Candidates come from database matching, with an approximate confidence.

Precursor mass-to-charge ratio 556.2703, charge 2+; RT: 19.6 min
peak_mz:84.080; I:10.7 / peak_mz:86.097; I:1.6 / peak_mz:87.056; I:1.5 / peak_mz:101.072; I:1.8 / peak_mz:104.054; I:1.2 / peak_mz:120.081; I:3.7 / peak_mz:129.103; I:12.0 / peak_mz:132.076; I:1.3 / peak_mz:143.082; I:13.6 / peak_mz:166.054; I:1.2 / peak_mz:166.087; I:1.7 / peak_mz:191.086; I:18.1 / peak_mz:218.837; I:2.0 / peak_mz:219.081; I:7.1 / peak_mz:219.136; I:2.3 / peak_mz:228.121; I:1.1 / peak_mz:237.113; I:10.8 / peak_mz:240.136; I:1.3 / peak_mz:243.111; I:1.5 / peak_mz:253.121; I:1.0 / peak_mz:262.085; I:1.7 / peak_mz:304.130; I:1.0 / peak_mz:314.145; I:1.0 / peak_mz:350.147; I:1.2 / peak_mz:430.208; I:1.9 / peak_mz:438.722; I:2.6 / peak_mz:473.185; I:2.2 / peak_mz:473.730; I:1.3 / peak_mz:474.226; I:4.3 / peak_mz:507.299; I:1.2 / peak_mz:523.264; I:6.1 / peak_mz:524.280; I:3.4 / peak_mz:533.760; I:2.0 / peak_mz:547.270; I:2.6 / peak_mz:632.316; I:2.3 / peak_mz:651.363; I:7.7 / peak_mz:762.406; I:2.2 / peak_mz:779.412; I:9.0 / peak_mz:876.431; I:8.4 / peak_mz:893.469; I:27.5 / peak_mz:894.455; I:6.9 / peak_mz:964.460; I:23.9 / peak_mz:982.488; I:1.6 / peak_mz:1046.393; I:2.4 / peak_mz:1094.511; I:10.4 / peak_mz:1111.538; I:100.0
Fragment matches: 1111.538 is precursor+, 893.469 is y7+, 191.086 is a2+, 84.080 is imm K-NH3, 779.412 is y6+, 876.431 is y7-NH3+, 651.363 is y5+, 219.081 is b2+, 523.264 is y4+, 120.081 is imm F, 547.270 is precursor-H2O++, 438.722 is y7-NH3++, 101.072 is imm Q, 166.087 is y1+, 87.056 is imm N, 473.730 is b8++, 104.054 is imm M
Candidate: SMNQKRSNF (0.99)
Molecular formula: C45H74N16O15S
Calculated mass: 1110.5240 Da
Mass error: +1.8 ppm
Bond coverage: 5 of 8
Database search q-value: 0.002
Source protein: Kelch-like protein 42 (KLHL42, Q9P2K6)
Species: Homo sapiens
Residues whose order the peaks leave open: S1-M2, R6-N8

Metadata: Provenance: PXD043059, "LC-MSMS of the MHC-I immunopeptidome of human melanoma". The sample was prepared from Homo sapiens. Recorded for this sample: extract: MHC class I immunoprecipitated peptides. Protease digestion: not performed. Spectra from orbitrap.